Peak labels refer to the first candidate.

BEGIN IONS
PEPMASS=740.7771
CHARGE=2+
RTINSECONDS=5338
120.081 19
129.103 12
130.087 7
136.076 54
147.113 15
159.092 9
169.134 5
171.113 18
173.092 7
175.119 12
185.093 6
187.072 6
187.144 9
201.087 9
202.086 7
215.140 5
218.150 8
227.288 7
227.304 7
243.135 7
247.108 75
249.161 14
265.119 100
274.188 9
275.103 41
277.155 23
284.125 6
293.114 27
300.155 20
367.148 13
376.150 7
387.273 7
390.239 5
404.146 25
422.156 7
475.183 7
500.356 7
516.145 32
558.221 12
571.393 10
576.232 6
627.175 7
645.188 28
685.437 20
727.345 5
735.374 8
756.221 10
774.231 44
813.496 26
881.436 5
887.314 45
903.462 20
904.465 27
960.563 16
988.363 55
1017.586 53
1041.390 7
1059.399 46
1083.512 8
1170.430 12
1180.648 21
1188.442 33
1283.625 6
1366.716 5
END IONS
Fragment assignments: 147.113 [y1] | 218.150 [y2] | 367.148 [y3] | 516.145 [y4] | 645.188 [y5] | 774.231 [y6] | 887.314 [y7] | 988.363 [y8] | 1059.399 [y9] | 1188.442 [y10] | 293.114 [b2] | 422.156 [b3] | 129.103 [y1-H2O] | 130.087 [y1-NH3] | 627.175 [y5-H2O] | 756.221 [y6-H2O] | 1041.390 [y9-H2O] | 1170.430 [y10-H2O] | 275.103 [b2-H2O] | 404.146 [b3-H2O] | 475.183 [b4-H2O] | 576.232 [b5-H2O] | 265.119 [a2] | 173.092 [int. AT] | 187.144 [int. TL-CO] | 201.087 [int. EA] | 215.140 [int. TL] | 243.135 [int. LE] | 136.076 [imm(Y)]
Proposed sequence: EYEATLEEC[Methylthio]C[Methylthio]AK (prob. 99%)
Chemical formula: C59H93N13O23S4
Explained intensity: 57%
Species: Bos taurus
Neutral mass: 1479.540 Da
Stretches of unproven order: E1-Y2

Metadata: organism=Arabidopsis thaliana. Experimental condition: strain: Col-0; material: seedlings, 7-day-old; extract: streptavidin pull-down of biotinylated proteins, on-bead trypsin digest. Cleavage enzyme: trypsin. Peptides were fragmented with HCD and the spectra were recorded on Orbitrap Exploris 480.